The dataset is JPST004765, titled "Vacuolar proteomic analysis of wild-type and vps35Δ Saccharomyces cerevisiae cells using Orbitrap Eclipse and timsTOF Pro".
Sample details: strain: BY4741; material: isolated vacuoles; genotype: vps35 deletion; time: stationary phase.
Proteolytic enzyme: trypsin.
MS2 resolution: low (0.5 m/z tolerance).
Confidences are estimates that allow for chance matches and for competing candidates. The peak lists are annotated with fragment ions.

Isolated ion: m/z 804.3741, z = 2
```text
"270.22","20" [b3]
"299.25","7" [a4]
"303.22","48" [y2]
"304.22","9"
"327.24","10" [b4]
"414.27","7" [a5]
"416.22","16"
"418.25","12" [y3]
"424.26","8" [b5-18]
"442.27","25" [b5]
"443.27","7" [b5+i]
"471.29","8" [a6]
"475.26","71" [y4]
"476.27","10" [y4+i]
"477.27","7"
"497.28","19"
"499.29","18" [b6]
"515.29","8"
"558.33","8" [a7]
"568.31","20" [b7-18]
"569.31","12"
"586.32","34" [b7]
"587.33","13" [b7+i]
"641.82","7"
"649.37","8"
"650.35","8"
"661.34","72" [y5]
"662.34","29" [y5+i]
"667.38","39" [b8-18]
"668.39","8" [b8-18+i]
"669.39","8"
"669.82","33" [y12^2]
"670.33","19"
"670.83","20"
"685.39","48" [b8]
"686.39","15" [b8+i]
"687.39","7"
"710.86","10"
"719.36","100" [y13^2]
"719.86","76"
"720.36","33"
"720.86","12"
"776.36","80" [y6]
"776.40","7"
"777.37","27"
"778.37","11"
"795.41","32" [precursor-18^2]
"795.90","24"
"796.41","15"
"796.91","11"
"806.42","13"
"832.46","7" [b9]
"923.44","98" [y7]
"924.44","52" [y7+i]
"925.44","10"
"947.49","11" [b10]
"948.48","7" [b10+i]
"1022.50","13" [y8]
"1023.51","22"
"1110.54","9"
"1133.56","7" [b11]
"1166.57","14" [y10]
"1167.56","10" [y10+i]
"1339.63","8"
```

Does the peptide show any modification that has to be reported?
No, nothing to report.

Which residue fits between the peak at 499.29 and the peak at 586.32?
Spacing 87.03 -> serine (S), residue mass 87.03.

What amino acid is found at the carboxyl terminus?
Arginine (R)

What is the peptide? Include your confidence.
GIVGDGSVFDWGDQR (99%)

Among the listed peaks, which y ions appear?
y2, y3, y4, y5, y6, y7, y8, y10, y12 and y13.

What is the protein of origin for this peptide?
Vacuolar protein sorting/targeting protein VPS10 (PEP1, P32319), residues 471 to 485.

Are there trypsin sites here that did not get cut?
Missed cleavages: none.